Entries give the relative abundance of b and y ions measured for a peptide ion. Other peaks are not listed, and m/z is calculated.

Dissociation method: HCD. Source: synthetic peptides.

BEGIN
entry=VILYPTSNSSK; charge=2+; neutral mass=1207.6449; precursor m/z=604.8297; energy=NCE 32
mass      Abund (%) annotation
147.1128  4.0       y1
213.1598  68.0      b2
321.1768  2.0       y3
326.2438  27.0      b3
360.6798  13.0      y7^2+
435.2198  2.0       y4
442.2114  4.0       y8^2+
522.2518  6.0       y5
623.2995  7.0       y6
720.3522  100.0     y7
883.4156  31.0      y8
996.4996  32.0      y9
1109.5837 2.0       y10
END

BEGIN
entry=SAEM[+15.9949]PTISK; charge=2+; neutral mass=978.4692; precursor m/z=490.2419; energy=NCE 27
mass      Abund (%) annotation
147.1128  6.0       y1
159.0764  48.0      b2
234.1448  22.0      y2
273.1683  4.0       y5^2+
288.1190  23.0      b3
346.6860  5.0       y6^2+
347.2289  7.0       y3
411.2073  28.0      y7^2+
435.1544  17.0      b4
446.7259  14.0      y8^2+
448.2766  4.0       y4
545.3293  100.0     y5
692.3647  38.0      y6
746.3389  2.0       b7
821.4073  50.0      y7
892.4445  3.0       y8
END

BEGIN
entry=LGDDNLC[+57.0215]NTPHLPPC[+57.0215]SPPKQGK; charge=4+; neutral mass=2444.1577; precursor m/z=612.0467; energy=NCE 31
mass      Abund (%) annotation
147.1128  17.0      y1
171.1128  28.0      b2
204.1343  7.0       y2
286.1397  20.0      b3
327.7003  25.0      y6^2+
332.1928  8.0       y3
401.1667  10.0      b4
449.2397  11.0      y12^3+
460.2878  4.0       y4
481.5906  6.0       y13^3+
499.7580  11.0      y9^2+
515.2096  17.0      b5
548.2844  100.0     y10^2+
553.2875  9.0       y15^3+
557.3406  22.0      y5
604.8264  12.0      y11^2+
606.6310  35.0      y16^3+
619.2670  7.0       b11^2+
628.2937  6.0       b6
644.3257  14.0      y17^3+
654.3933  53.0      y6
673.3559  12.0      y12^2+
675.8090  14.0      b12^2+
682.3400  9.0       y18^3+
721.8823  45.0      y13^2+
724.3354  11.0      b13^2+
741.4254  22.0      y7
767.0247  5.0       b21^3+
778.0318  8.0       y21^3+
829.4276  23.0      y15^2+
901.4560  16.0      y8
909.4429  57.0      y16^2+
965.9849  13.0      y17^2+
998.5088  15.0      y9
1095.5615 52.0      y10
1208.6456 5.0       y11
1237.5266 8.0       b11
1350.6107 4.0       b12
END